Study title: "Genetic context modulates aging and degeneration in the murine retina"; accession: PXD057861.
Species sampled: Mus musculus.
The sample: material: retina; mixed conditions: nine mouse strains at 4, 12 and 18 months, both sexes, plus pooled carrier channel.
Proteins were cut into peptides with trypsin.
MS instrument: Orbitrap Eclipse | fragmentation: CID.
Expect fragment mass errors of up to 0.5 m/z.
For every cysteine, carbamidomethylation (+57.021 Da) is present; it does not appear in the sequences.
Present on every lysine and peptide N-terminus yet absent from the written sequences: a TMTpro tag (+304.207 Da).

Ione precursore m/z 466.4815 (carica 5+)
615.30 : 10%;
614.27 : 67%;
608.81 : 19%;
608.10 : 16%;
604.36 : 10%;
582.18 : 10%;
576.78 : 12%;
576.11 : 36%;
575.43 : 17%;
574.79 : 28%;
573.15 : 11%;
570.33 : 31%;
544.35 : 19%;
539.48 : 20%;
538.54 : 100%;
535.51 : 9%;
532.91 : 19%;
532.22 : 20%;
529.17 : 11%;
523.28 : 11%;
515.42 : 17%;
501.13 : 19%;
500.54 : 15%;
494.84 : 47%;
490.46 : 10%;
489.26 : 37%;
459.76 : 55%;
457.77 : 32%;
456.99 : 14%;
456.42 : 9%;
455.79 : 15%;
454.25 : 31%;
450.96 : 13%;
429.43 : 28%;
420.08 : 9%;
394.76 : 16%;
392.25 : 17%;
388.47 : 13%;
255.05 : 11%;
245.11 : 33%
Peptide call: SNKPIHTIILNPHVH (highly likely, 95%)
Molecular formula: C94[13C]14H176N26[15N]4O26
Error: -0.5 ppm
Cleavages seen: 4 of 14
Protein: Calcium/calmodulin-dependent protein kinase type II subunit delta (Camk2d, Q6PHZ2)
Position in protein: 406-420
Measured neutral mass: 2327.371 Da
Order not fixed by the main ion series: S1-I9, P12-H13, V14-H15
Annotated peaks: 538.54 -> b9+++, 614.27 -> b11+++, 489.26 -> y4, 576.11 -> b10+++, 392.25 -> y3 or b1, 255.05 -> y2, 490.46 -> y4 13C